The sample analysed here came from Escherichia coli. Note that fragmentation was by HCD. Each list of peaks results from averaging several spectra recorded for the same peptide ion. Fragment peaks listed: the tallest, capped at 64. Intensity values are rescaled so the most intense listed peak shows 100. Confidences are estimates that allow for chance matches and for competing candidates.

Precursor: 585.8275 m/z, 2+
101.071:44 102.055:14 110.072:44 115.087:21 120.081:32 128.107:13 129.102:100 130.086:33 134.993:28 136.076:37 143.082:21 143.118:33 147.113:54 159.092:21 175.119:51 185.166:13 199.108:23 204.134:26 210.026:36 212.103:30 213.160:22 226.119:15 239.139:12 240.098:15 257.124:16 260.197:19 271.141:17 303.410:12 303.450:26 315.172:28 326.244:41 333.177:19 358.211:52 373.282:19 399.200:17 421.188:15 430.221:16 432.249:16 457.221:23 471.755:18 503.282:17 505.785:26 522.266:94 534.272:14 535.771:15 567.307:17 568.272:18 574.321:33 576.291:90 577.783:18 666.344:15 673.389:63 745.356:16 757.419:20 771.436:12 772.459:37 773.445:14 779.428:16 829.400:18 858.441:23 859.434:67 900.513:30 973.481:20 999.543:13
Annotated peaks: {"147.11": "y1", "204.13": "y2", "333.18": "y3", "432.25": "y4", "503.28": "y5", "574.32": "y6", "673.39": "y7", "772.46": "y8", "900.51": "y9", "143.08": "b2", "271.14": "b3", "399.20": "b4", "129.10": "y1-H2O", "130.09": "y1-NH3", "315.17": "y3-H2O", "505.79": "y10-H2O++", "115.09": "a2", "101.07": "Q immonium", "102.06": "E immonium"}
Best hit: AAQQVVAAVEGK [confident, 99%]
Modifications: none | Calculated monoisotopic mass: 1169.6404 Da | Explained intensity: 34% | Protein: Succinate--CoA ligase [ADP-forming] subunit beta (sucC, P0A836) | Residues: 377-388 | Species: Escherichia coli | Order not shown by the fragments: none